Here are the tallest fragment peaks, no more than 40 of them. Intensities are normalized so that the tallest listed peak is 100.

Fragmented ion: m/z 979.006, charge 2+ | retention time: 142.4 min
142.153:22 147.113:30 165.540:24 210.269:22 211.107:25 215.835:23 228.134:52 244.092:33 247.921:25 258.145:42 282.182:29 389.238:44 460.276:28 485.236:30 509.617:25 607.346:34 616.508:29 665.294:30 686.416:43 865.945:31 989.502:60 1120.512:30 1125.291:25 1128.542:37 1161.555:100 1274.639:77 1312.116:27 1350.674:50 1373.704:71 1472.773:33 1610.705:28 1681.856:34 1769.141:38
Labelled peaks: 147.113 = y1, 389.238 = y3, 460.276 = y4, 607.346 = y5, 1161.555 = y11, 1274.639 = y12, 1373.704 = y13, 1472.773 = y14, 228.134 = b2, 485.236 = b5, 1350.674 = b14, 1681.856 = b17, 258.145 = y2-H2O, 211.107 = b2-NH3
Matches: {"LNAGEVVIGDGGFVFALEK with a sodium ion in place of a proton (+21.982 Da); the site is not settled": 0.90}

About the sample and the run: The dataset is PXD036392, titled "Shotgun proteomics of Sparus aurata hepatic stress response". The biological material was derived from Sparus aurata. The sample: material: liver; trial: overcrowding; time: 54 days. The sample was digested using trypsin. Acquired on Q Exactive.